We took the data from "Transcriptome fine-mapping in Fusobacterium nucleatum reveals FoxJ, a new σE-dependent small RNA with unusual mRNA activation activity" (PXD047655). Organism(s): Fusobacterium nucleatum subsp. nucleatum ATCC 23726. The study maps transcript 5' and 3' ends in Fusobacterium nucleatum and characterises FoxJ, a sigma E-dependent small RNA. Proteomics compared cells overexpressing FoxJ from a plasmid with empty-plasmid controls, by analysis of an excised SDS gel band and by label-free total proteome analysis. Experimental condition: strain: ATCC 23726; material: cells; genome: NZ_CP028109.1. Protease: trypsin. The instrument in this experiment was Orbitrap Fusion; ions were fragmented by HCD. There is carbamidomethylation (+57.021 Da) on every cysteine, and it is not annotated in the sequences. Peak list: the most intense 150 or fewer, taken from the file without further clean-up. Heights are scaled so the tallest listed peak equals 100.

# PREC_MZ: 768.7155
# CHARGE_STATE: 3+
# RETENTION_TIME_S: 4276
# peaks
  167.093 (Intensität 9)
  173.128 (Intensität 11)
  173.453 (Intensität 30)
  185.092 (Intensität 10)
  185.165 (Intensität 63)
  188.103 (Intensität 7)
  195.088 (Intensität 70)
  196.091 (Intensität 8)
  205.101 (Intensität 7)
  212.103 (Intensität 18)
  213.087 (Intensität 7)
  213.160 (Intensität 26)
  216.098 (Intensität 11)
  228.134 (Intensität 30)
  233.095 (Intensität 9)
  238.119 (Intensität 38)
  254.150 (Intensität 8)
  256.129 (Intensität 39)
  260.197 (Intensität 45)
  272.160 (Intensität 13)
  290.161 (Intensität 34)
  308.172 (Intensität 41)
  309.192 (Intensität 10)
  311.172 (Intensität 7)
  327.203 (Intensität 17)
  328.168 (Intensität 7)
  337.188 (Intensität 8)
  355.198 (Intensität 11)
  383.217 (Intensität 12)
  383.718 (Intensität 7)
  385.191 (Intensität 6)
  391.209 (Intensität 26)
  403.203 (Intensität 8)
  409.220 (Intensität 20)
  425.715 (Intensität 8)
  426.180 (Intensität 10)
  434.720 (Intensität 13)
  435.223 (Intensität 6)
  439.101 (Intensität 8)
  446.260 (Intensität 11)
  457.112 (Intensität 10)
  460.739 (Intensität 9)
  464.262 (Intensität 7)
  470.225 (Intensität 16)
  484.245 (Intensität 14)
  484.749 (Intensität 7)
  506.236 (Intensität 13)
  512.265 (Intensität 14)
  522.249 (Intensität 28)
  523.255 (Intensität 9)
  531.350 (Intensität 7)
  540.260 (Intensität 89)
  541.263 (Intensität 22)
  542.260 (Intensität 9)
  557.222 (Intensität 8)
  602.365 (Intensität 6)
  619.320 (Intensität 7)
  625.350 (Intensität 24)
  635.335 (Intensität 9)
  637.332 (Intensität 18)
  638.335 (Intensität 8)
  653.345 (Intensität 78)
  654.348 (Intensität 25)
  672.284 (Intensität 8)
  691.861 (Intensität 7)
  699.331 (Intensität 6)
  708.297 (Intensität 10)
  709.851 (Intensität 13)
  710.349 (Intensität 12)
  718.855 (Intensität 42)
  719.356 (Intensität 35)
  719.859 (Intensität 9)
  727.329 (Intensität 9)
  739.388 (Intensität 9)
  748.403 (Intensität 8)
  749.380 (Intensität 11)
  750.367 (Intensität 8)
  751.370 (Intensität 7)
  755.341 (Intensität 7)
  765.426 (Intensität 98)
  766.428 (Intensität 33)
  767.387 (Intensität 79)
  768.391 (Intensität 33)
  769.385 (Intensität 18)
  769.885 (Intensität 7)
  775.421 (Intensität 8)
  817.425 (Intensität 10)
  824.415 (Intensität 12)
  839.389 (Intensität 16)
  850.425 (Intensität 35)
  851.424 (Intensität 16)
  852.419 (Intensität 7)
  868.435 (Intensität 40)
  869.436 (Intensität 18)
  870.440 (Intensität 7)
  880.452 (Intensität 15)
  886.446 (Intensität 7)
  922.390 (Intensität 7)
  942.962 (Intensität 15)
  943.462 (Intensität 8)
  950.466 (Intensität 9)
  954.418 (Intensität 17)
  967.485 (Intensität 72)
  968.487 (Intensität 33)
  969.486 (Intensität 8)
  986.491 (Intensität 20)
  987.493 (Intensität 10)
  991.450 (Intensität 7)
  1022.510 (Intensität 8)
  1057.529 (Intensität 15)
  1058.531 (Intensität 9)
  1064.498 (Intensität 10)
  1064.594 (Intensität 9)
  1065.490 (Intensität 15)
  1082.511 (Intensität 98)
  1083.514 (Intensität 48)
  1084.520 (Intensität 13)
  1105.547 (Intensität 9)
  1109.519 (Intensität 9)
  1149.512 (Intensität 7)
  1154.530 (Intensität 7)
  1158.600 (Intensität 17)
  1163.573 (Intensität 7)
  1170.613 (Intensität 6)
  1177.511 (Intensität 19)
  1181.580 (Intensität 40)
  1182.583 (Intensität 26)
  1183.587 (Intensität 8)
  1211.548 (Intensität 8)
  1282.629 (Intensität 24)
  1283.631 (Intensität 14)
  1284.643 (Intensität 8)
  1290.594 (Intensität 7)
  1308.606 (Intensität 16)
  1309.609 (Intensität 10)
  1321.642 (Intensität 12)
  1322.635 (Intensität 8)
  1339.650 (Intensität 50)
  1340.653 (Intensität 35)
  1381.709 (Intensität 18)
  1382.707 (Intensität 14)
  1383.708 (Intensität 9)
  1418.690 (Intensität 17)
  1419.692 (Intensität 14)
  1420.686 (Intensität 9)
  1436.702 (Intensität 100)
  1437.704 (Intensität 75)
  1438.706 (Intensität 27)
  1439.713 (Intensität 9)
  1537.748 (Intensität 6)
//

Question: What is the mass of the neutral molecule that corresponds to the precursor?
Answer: 2303.125 Da, which is the difference m/z − 1.00728 multiplied by 3.

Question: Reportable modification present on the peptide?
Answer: No, nothing to report.

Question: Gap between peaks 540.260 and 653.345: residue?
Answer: Between the peaks lies a gap of 113.085, matching leucine or isoleucine (L/I), for which the residue mass is 113.084.

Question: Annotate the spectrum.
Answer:
167.093 a2
188.103 int. NT-CO
195.088 b2
196.091 b2 isotope
205.101 int. TM-CO
216.098 int. NT
228.134 int. LN
233.095 int. TM
238.119 int. TPG-H2O
254.150 int. GIT-H2O
256.129 int. TPG
260.197 y2
272.160 int. GIT
290.161 b3-H2O
308.172 b3
355.198 int. PGTV
383.217 y6^2+
383.718 y6^2+ isotope
391.209 b4-H2O
403.203 int. GITM
409.220 b4
425.715 b8-H2O^2+
434.720 b8^2+
435.223 b8^2+ isotope
446.260 y4
470.225 int. PGTVD
484.245 y8^2+
484.749 y8^2+ isotope
506.236 int. YRGE
512.265 a5
522.249 b5-H2O
523.255 b5-H2O isotope
540.260 b5
541.263 b5 isotope
602.365 y5
625.350 a6
635.335 b6-H2O
653.345 b6
654.348 b6 isotope
709.851 y13-H2O^2+
710.349 y13-H2O^2+ isotope
718.855 y13^2+
719.356 y13^2+ isotope
719.859 y13^2+ 2nd isotope
748.403 y6-NH3
749.380 b7-H2O
750.367 b7-NH3
751.370 b7-NH3 isotope
765.426 y6
766.428 y6 isotope
850.425 b8-H2O
851.424 b8-H2O isotope
868.435 b8
869.436 b8 isotope
870.440 b8 2nd isotope
880.452 y7
950.466 y8-NH3
967.485 y8
968.487 y8 isotope
969.486 y8 2nd isotope
1022.510 b10
1064.498 y9-H2O
1065.490 y9-NH3
1082.511 y9
1083.514 y9 isotope
1084.520 y9 2nd isotope
1105.547 b11-H2O
1163.573 y10-H2O
1181.580 y10
1182.583 y10 isotope
1183.587 y10 2nd isotope
1282.629 y11
1283.631 y11 isotope
1284.643 y11 2nd isotope
1321.642 y12-H2O
1322.635 y12-H2O isotope
1339.650 y12
1340.653 y12 isotope
1418.690 y13-H2O
1419.692 y13-H2O isotope
1420.686 y13-H2O 2nd isotope
1436.702 y13
1437.704 y13 isotope
1438.706 y13 2nd isotope
1439.713 y13 3rd isotope
1537.748 y14

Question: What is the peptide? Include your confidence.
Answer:
  HGITMLNTPGTVDSDYRGELK	99%

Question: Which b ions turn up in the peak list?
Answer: b2, b3, b4, b5, b6, b8 and b10.

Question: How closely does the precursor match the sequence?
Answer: The deviation from the calculated m/z of 768.7145 is +1.3 ppm.

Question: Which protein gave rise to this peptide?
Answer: Deoxyuridine 5'-triphosphate nucleotidohydrolase (dut, Q8RER7), residues 73 to 93.

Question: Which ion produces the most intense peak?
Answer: Peak at m/z 1436.702, assigned y13: the last 13 residues (PGTVDSDYRGELK), charge 1+.